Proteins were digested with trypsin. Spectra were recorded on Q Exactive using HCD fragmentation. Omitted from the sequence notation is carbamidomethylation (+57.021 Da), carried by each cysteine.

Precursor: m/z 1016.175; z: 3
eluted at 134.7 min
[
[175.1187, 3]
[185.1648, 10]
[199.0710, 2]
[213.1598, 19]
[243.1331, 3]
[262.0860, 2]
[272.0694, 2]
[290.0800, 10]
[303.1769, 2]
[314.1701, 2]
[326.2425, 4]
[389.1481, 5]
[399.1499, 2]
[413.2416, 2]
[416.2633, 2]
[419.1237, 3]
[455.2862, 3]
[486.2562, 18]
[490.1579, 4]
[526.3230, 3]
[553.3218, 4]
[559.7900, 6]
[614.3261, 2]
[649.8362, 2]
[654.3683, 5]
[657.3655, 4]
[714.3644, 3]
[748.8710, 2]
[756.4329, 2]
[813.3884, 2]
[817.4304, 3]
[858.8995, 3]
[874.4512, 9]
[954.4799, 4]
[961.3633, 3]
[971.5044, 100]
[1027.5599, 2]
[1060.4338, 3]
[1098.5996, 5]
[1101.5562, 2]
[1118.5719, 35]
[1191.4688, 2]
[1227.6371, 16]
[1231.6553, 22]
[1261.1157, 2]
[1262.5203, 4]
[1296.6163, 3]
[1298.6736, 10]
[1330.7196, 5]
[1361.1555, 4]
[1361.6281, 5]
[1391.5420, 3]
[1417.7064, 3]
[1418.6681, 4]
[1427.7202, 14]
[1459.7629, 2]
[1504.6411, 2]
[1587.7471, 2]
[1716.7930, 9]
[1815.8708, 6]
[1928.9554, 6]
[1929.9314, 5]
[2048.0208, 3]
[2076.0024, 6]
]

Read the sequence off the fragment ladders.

In neutral form, the 3+ precursor at m/z 1016.175 has a mass of 3045.503 Da.

y series from the C-terminal end, starting value H2O + H+ (19.018):
y1 175.1187: +156.1009 = R
y2 303.1769: +128.0582 = Q
y3 416.2633: +113.0864 = L/I
y4 553.3218: +137.0585 = H
y5 654.3683: +101.0465 = T
y6 817.4304: +163.0621 = Y
y7 874.4512: +57.0208 = G
y8 971.5044: +97.0532 = P
y9 1118.5719: +147.0675 = F
y10 1231.6553: +113.0834 = L/I
y11 1330.7196: +99.0643 = V
y12 1459.7629: +129.0433 = E
From the last y ion to the whole peptide (MH+): 1586.75 = a gap (residues unknown)

Starting from a proton (1.007), the b series reads from the N-terminus:
b2 213.1598: +212.1525 = maybe L/I + V; order not shown
b3 326.2425: +113.0827 = L/I
b4 455.2862: +129.0437 = E
b5 526.3230: +71.0368 = A
b6 657.3655: +131.0425 = M
b7 756.4329: +99.0674 = V
b9 1027.5599: +271.1270 = maybe D + R; order not shown
b10 1098.5996: +71.0397 = A
b11 1227.6371: +129.0375 = E
b12 1298.6736: +71.0365 = A
b13 1427.7202: +129.0466 = E
b14 1587.7471: +160.0269 = C(+57.02)
b15 1716.7930: +129.0459 = E
b16 1815.8708: +99.0778 = V
b17 1928.9554: +113.0846 = L/I

That gives [gap 212.1525]LEAMV[gap 271.1270]AEAECEVLFPGYTHLQR; these steps do not settle the rest. L stands for leucine or isoleucine, which have the same mass.

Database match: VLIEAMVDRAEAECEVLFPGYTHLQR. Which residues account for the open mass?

212.1525: VL, 212.152 by calculation
271.1270: DR, 271.128 by calculation
Calculated mass 3045.505 Da; observed 3045.503 Da.

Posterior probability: 0.99
Explained peaks: 971.5044 y8+ | 1118.5719 y9+ | 1231.6553 y10+ | 213.1598 b2+ | 486.2562 y8++ | 1227.6371 b11+ | 1427.7202 b13+ | 185.1648 a2+ | 290.0800 EC internal | 1298.6736 b12+ | 874.4512 y7+ | 1716.7930 b15+ | 2076.0024 b18+ | 1815.8708 b16+ | 559.7900 y9++ | 1928.9554 b17+ | 654.3683 y5+ | 1330.7196 y11+ | 389.1481 CEV internal | 1098.5996 b10+ | 326.2425 b3+ | 490.1579 EAEC internal | 553.3218 y4+ | 954.4799 y8-NH3+ | 657.3655 b6+ | 1361.1555 y23++ | 714.3644 b13++ | 817.4304 y6+ | 858.8995 b15++ | 455.2862 b4+ | 1296.6163 y22++ | 526.3230 b5+ | 175.1187 y1+ | 419.1237 ECE internal | 243.1331 IE internal | 2048.0208 a18+ | 303.1769 y2+ | 1027.5599 b9+ | 756.4329 b7+ | 614.3261 b11++ | 416.2633 y3+ | 649.8362 b12++ | 272.0694 EC-H2O internal | 262.0860 EC-CO internal | 1587.7471 b14+ | 1459.7629 y12+ | 314.1701 IEA internal | 1101.5562 y9-NH3+